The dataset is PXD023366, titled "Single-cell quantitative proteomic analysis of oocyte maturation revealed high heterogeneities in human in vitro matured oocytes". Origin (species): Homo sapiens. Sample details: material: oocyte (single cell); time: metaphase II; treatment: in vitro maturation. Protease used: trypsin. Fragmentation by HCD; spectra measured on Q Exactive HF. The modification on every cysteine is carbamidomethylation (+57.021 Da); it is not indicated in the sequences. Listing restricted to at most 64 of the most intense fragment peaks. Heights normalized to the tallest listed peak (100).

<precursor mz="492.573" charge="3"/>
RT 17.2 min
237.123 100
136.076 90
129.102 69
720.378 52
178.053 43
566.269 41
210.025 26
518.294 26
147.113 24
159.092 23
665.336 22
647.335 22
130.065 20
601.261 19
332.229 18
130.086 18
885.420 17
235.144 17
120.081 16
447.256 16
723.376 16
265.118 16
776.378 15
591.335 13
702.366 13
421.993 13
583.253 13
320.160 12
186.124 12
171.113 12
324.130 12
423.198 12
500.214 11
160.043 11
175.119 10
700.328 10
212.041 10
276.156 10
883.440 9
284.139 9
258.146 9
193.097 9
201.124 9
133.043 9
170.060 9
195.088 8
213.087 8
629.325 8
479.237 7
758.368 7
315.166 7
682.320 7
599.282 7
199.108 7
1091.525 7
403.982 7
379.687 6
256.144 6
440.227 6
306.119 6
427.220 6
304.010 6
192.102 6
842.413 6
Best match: TPWSEVEEADGKK (99%)
PTMs: none; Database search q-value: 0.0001; Protein: NACHT, LRR and PYD domains-containing protein 7 (NLRP7, Q8WX94); Protein positions: 41-53; Organism: Homo sapiens; Observed mass: 1474.697 Da
Ion assignments:
y1	147.113
y3	332.229
y4	447.256
y5	518.294
y6	647.335
y7	776.378
y10	1091.525
b2	199.108
b5	601.261
b6	700.328
y1-H2O	129.102
y1-NH3	130.086
y6-H2O	629.325
y6-H2O++	315.166
y7-H2O	758.368
y7-H2O++	379.687
b5-H2O	583.253
b6-H2O	682.320
a2	171.113
int. PWSE	500.214
int. PWSEV	599.282
imm W	159.092